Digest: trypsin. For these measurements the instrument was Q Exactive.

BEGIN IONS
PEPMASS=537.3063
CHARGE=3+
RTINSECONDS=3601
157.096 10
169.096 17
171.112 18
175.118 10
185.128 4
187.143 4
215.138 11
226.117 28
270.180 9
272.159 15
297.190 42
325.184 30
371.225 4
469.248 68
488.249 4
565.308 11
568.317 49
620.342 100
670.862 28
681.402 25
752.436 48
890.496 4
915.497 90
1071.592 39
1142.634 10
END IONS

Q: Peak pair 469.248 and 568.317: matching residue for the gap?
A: The distance between the peaks is 99.069, which fits the residue mass of valine (V), 99.068.

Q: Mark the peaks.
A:
  469.248 y5
  568.317 y6 +V
  681.402 y7 +L
  752.436 y8 +A
  915.497 y9 +Y
  1071.592 y11 +GV
  1142.634 y12 +A
  620.342 y13^2 +P
  670.862 y14^2 +T
  157.096 b2 +VG
  270.180 b3 +I
  371.225 b4 +T
  169.096 PA internal
  171.112 GI internal
  185.128 AL internal
  187.143 IT-CO internal
  215.138 IT internal
  226.117 PAG internal
  272.159 GIT internal
  325.184 PAGV internal
  488.249 PAGVY internal

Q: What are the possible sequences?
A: {"VGITPAGVYALVGAGHK": "confident"}

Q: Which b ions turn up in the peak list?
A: b2, b3 and b4.

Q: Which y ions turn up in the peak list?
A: y5, y6, y7, y8, y9, y11, y12, y13 and y14.